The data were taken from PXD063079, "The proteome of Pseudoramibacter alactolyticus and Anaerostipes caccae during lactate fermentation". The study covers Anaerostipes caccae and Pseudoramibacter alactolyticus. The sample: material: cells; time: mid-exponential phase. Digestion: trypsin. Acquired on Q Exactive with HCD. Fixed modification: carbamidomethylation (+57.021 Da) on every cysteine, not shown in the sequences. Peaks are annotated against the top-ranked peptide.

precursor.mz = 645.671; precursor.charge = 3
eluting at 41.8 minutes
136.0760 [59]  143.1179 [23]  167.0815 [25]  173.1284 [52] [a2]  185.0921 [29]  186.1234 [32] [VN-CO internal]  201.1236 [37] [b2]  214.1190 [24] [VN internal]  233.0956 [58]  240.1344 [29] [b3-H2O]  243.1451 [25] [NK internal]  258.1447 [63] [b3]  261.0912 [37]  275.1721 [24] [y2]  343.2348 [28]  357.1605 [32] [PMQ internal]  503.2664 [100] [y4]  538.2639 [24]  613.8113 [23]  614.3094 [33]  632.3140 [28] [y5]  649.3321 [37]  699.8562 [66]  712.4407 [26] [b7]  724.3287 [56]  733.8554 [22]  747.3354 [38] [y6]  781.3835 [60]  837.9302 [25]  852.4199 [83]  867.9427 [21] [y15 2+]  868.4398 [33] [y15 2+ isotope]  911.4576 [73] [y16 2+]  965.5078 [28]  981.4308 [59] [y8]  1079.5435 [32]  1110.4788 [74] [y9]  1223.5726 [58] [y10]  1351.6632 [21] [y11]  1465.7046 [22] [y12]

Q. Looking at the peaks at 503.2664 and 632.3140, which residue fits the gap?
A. The residue mass of glutamate (E) is 129.0426, which matches the gap of 129.0476.

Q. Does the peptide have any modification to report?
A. No modification to report.

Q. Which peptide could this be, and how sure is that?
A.
* ISGIVNKIESFDEPMQK (confidence 99%)

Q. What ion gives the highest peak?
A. The ion at m/z 503.2664 is y4, corresponding to the last 4 residues (PMQK), charge 1+.

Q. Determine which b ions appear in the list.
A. b2, b3 and b7.

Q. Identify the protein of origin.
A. Protein translocase subunit SecA (secA, B0MH00, Anaerostipes caccae), residues 19 to 35.

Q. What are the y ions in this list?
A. y2, y4, y5, y6, y8, y9, y10, y11, y12, y15 and y16.